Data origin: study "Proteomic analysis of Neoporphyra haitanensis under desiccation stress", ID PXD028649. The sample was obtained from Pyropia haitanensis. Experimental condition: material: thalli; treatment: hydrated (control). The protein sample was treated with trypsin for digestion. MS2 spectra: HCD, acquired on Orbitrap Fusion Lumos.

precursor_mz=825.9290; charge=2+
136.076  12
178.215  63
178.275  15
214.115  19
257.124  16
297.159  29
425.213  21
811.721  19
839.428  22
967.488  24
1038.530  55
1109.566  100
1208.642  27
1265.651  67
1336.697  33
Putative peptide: AAATAGVAAQTLSFSER - 99%
Molecular formula: C70H115N21O25 | Theoretical neutral mass: 1649.8373 Da | Error: +3.7 ppm | Backbone bonds with an ion: 8 of 16 | Measured neutral mass: 1649.843 Da | Order not shown by the fragments: T11-R17
Fragment assignments:
136.076  12 <unknown>
178.215  63 <unknown>
178.275  15 <unknown>
214.115  19 <b3>
257.124  16 <unknown>
297.159  29 <b4-H2O>
425.213  21 <b6-H2O>
811.721  19 <unknown>
839.428  22 <y7>
967.488  24 <y8>
1038.530  55 <y9>
1109.566  100 <y10>
1208.642  27 <y11>
1265.651  67 <y12>
1336.697  33 <y13>